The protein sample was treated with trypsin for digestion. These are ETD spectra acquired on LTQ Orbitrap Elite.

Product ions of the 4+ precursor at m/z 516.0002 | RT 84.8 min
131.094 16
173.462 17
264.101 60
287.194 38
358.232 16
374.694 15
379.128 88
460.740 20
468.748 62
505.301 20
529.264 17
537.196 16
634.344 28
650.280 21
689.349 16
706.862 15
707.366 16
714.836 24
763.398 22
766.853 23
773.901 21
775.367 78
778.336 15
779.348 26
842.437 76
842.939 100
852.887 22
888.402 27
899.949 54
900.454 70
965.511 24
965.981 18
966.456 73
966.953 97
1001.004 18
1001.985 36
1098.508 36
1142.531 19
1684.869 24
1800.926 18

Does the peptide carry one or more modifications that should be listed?
Nope.

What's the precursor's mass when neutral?
Multiplying (m/z − 1.00728) by 4 gives a neutral mass of 2059.972 Da.

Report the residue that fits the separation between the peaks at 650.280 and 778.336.
Gap 128.056: glutamine (Q), residue mass 128.059.

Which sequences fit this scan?
MDDSALQLNHTANEFARK (confidence 0.99)

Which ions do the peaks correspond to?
{"z1+ +K": 131.094, "z2+ +R": 287.194, "z3+ +A": 358.232, "z4+ +F": 505.301, "z5+ +E": 634.344, "z6++ +N": 374.694, "z8++ +TA": 460.740, "z9++ +H": 529.264, "z12++ +QLN": 706.862, "z13++ +L": 763.398, "z15++ +SA": 842.437, "z16++ +D": 899.949, "c2+ +MD": 264.101, "c3+ +D": 379.128, "c5+ +SA": 537.196, "c6+ +L": 650.280, "c7+ +Q": 778.336, "c10+ +LNH": 1142.531, "c13++ +TAN": 714.836, "c14++ +E": 779.348, "c15++ +F": 852.887, "c16++ +A": 888.402, "c17++ +R": 966.456, "z15+H+": 1684.869, "z12++ isotope": 707.366, "z15++ isotope": 842.939, "z16++ isotope": 900.454, "c17++ isotope": 966.953}

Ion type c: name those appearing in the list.
c2, c3, c5, c6, c7, c10, c13, c14, c15, c16 and c17.

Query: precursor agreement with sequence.
The calculated value is m/z 516.0009, and the resulting error is -1.4 ppm.

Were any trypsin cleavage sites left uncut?
1 found, after R17.